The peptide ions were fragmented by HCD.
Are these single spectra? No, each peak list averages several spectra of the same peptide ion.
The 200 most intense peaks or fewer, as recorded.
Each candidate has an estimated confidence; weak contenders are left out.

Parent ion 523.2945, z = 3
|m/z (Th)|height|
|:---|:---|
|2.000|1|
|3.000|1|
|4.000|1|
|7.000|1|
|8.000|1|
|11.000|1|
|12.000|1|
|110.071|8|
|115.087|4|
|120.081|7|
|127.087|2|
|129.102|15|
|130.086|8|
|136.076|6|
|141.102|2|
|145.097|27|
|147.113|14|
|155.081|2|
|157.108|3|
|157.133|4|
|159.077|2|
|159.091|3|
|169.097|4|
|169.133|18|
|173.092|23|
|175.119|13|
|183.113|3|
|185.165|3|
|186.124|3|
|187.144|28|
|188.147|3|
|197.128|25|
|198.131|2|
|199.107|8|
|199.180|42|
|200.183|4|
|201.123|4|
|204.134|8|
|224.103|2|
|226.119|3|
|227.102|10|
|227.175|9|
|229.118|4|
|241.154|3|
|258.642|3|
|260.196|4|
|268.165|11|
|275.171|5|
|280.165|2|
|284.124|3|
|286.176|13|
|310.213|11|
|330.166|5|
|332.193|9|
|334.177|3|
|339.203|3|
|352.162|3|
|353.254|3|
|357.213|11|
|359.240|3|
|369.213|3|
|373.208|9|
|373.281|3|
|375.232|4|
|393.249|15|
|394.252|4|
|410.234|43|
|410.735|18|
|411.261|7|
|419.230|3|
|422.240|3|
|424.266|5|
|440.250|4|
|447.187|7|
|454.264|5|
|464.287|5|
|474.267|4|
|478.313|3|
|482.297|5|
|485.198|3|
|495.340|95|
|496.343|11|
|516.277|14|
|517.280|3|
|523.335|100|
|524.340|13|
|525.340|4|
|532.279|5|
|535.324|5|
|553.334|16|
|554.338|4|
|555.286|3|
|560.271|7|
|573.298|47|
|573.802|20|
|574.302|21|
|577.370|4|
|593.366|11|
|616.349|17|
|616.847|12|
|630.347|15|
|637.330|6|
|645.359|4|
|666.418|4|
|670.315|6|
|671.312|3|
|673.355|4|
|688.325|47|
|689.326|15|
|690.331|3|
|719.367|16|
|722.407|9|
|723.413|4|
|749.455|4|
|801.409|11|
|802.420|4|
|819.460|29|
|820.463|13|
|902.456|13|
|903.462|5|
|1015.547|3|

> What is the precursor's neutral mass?
Mass (neutral) 1566.862 Da, computed as (m/z − 1.00728) × 3.

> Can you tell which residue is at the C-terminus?
Residue: lysine (K).

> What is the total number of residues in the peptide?
Residues: 17.

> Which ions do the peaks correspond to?
y1-H2O (129.102), y1-NH3 (130.086), a2 (145.097), y1 (147.113), b2-H2O (155.081), b2 (173.092), y2-H2O (186.124), y2 (204.134), y6^2+ (258.642), b3-H2O (268.165), y3 (275.171), b3 (286.176), internal-PVI (310.213), internal-TID (330.166), y4 (332.193), b4-H2O (339.203), b4 (357.213), internal-PVIT (411.261), b5 (454.264), y6 (516.277), y6 iso1 (517.280), internal-PVITI (524.340), a6 (525.340), b6-H2O (535.324), b6 (553.334), b6 iso1 (554.338), y7-H2O (555.286), y7 (573.298), y7 iso1 (574.302), b7 (666.418), y8-H2O (670.315), y8-H2O iso1 (671.312), y8 (688.325), y8 iso1 (689.326), y8 iso2 (690.331), b8-H2O (749.455), y9 (801.409), y9 iso1 (802.420), y10 (902.456), y10 iso1 (903.462), y11 (1015.547)

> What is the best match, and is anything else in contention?
TAIAPVITIDGPSGAGK (almost certain, 99%)